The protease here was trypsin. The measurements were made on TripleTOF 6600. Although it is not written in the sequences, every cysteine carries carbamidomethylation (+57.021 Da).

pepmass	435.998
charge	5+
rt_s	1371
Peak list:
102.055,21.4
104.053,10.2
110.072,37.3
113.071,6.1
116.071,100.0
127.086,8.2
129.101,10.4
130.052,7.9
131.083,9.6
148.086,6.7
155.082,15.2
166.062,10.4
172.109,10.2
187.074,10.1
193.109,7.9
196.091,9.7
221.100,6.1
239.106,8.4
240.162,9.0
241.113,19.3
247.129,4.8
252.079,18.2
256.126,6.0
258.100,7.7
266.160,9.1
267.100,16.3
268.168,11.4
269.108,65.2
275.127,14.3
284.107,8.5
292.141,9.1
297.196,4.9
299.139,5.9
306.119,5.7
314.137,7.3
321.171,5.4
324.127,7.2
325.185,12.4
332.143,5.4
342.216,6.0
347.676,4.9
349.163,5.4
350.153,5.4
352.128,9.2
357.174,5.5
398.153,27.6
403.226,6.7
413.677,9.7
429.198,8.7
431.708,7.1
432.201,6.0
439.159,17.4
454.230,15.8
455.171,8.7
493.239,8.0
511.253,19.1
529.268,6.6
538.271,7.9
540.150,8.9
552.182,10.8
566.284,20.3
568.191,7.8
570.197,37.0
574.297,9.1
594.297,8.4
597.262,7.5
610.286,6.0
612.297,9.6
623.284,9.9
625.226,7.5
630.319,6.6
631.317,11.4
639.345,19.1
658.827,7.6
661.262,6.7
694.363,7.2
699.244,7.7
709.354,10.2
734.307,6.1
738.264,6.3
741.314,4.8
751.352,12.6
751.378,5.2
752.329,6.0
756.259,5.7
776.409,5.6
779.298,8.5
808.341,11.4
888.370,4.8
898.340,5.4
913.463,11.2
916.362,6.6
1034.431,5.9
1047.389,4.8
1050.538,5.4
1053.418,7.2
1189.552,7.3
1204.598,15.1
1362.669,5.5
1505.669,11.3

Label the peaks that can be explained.
  116.071 y1 +P
  630.319 y7
  493.239 y15+++
  269.108 b2 +MH
  398.153 b3 +E
  455.171 b4 +G
  570.197 b5 +D
  699.244 b6 +E
  756.259 b7 +G
  1047.389 b10 +PGH
  661.262 b12++ +HH
  256.126 y3-H2O
  612.297 y7-H2O
  709.354 y8-H2O
  552.182 b5-H2O
  738.264 b7-H2O
  241.113 a2
  268.168 internal PGL
  292.141 internal PGH
  325.185 internal PGLG
  349.163 internal GPGH
  357.174 internal GLGE
  429.198 internal PGHH
  439.159 internal HEGD
  454.230 internal PGLGE
  511.253 internal PGLGEG
  102.055 imm. E
  104.053 imm. M
  110.072 imm. H

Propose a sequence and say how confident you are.
  MHEGDEGPGHHHKPGLGEGTP: very strong

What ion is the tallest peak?
m/z 116.071, ion y1, the last residue (P), charge 1+.

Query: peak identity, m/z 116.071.
m/z 116.071, ion y1, the last residue (P), charge 1+.